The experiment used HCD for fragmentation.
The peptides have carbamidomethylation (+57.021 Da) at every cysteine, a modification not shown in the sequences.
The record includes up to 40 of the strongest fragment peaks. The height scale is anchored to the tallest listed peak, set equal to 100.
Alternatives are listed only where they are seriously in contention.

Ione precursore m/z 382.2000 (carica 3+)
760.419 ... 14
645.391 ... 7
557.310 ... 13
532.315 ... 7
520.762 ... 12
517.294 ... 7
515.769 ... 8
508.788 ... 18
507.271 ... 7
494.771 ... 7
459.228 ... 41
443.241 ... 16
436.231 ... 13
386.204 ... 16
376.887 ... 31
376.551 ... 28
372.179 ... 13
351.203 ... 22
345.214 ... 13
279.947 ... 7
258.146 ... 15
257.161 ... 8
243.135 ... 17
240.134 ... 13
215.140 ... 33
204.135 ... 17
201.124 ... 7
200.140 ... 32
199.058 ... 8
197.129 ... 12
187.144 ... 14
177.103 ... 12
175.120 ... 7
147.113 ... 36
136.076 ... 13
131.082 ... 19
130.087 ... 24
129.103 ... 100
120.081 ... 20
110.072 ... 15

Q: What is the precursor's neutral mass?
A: Evaluating 3 × (m/z − 1.00728) gives 1143.578 Da.

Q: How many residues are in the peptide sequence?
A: It has 10 residues.

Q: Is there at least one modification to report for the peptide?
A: No reportable modification.

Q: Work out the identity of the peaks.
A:
147.113,y1 +K
204.135,y2 +G
351.203,y3 +F
459.228,y8++
515.769,y9++ +I
129.103,y1-H2O
130.087,y1-NH3
200.140,a2
110.072,imm(H)
120.081,imm(F)

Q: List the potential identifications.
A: NIDKDHAFGK (99%)

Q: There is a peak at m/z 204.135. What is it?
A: The peak at m/z 204.135 is assigned to y2, which represents the last 2 residues (GK), charge 1+.

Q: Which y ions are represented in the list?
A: y1, y2, y3, y8 and y9.

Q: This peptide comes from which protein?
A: Signal transducer and activator of transcription 1-alpha/beta (STAT1, P42224), residues 670 to 679.